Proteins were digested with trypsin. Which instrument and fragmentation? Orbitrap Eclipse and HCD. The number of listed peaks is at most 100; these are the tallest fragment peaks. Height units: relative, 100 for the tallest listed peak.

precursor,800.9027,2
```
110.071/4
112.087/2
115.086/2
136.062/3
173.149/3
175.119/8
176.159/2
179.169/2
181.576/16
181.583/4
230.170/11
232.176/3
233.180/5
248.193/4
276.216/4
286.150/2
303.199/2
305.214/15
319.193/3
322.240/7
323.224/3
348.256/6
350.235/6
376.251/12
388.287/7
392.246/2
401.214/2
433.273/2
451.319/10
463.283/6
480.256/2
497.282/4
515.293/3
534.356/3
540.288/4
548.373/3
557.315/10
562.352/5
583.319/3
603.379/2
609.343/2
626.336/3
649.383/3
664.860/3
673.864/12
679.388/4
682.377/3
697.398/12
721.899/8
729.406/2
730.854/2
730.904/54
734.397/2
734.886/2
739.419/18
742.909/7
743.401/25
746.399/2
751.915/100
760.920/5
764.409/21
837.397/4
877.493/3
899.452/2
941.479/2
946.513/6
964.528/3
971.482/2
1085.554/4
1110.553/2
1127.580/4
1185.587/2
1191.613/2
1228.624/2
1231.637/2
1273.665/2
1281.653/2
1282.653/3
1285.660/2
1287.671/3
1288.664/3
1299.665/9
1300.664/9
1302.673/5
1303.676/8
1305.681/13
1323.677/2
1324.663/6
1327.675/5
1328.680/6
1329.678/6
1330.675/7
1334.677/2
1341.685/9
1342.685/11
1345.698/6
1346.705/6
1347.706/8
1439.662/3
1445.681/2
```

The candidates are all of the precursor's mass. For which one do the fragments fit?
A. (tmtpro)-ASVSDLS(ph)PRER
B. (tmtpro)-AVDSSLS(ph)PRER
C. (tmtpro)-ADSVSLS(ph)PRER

Option: A; peptide: (tmtpro)-ASVSDLS(ph)PRER.

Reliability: 99%
Assigned peaks:
  112.087 imm R-NH3
  175.119 y1
  286.150 y2-H2O
  305.214 whole tag
  348.256 a1
  376.251 b1
  463.283 b2
  534.356 a3
  540.288 y4-NH3
  557.315 y4
  562.352 b3
  626.336 y5-H3PO4
  649.383 b4
  664.860 b10-H3PO4^2
  739.419 y6-H3PO4
  746.399 b5-H2O
  751.915 p-H3PO4^2
  764.409 b5
  837.397 y6
  877.493 b6
  941.479 y8-H3PO4
  946.513 b7-H3PO4
  1127.580 y10-H3PO4